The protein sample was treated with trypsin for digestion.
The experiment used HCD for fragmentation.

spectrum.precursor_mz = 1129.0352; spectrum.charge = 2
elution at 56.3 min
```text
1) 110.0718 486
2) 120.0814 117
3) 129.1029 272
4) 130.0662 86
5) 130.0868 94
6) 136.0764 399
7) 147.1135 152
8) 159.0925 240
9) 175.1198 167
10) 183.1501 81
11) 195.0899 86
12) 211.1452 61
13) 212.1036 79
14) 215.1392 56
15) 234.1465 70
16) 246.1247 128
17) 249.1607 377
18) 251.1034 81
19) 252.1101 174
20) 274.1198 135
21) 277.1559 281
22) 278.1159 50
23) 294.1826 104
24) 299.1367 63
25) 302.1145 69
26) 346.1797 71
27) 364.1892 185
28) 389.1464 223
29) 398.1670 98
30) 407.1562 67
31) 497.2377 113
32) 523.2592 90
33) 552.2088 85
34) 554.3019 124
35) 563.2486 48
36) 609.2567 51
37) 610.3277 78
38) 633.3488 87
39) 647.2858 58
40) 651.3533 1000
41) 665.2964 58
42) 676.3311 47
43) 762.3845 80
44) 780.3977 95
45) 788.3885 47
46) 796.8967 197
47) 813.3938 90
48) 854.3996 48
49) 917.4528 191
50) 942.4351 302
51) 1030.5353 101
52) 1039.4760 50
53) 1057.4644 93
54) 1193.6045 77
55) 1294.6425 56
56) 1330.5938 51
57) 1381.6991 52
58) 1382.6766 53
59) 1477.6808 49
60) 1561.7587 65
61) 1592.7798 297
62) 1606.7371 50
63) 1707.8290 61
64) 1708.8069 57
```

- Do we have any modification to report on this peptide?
  Nope.

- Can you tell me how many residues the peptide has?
  18 residues long.

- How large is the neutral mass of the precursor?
  The m/z less the proton mass (1.00728), all multiplied by 2, is 2256.056 Da.

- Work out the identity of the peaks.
  147.1135: y1
294.1826: y2
554.3019: y4
651.3533: y5
780.3977: y6
917.4528: y7
1030.5353: y8
1193.6045: y9
1294.6425: y10
1381.6991: y11
1592.7798: y13
796.8967: y13 2+
1707.8290: y14
854.3996: y14 2+
277.1559: b2
364.1892: b3
665.2964: b5
1477.6808: b12
1606.7371: b13
129.1029: y1-H2O
130.0868: y1-NH3
762.3845: y6-H2O
788.3885: y13-NH3 2+
346.1797: b3-H2O
647.2858: b5-H2O
249.1607: a2
212.1036: internal-PN
246.1247: internal-SW-CO
251.1034: internal-YS
274.1198: internal-SW
299.1367: internal-PNS
302.1145: internal-WD
389.1464: internal-SWD
552.2088: internal-YSWD
563.2486: internal-PNSTY
676.3311: internal-PNSTYI
110.0718: Imm-H
120.0814: Imm-F
136.0764: Imm-Y
159.0925: Imm-W

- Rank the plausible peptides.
  LYSWDPNSTYIHEPPYFK
P(correct): 99%